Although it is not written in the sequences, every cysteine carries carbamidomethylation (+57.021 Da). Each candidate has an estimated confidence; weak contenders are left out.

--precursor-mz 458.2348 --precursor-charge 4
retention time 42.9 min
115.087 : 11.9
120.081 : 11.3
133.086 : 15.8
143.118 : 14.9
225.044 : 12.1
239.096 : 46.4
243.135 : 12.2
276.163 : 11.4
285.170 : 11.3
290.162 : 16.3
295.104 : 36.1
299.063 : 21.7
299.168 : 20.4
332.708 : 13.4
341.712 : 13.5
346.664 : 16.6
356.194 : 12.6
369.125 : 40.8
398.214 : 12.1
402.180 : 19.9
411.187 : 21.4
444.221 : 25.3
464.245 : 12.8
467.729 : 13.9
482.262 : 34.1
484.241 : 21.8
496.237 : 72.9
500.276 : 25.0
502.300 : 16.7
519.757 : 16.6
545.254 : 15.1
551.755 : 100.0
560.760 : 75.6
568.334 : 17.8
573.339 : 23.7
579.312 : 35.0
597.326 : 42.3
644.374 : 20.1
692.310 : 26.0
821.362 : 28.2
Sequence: EKEIPIEGLEFM[+15.9949]GHGK - secure, 99%
Mods: oxidation on M12
Monoisotopic mass: 1828.9029 Da
Error: +3.9 ppm
Explained intensity: 61%
Backbone bonds with an ion: 9 of 15
Taxon: Homo sapiens
Stretches of unproven order: E1-I4, G13-K16
Fragment matches: y10-H2O++ 551.755 | y10++ 560.760 | y9++ 496.237 | b5 597.326 | b5-H2O 579.312 | b4-H2O 482.262 | y7 821.362 | y6 692.310 | y12+++ 444.221 | b4 500.276 | y7++ 411.187 | b5++ 299.168 | y7-H2O++ 402.180 | y6++ 346.664 | b5-H2O++ 290.162 | y5 545.254 | y8++ 467.729 | int EI 243.135 | y4 398.214 | Imm-F 120.081

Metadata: Sample organism: Homo sapiens. Digestion was done with trypsin. MS/MS fragmentation: HCD.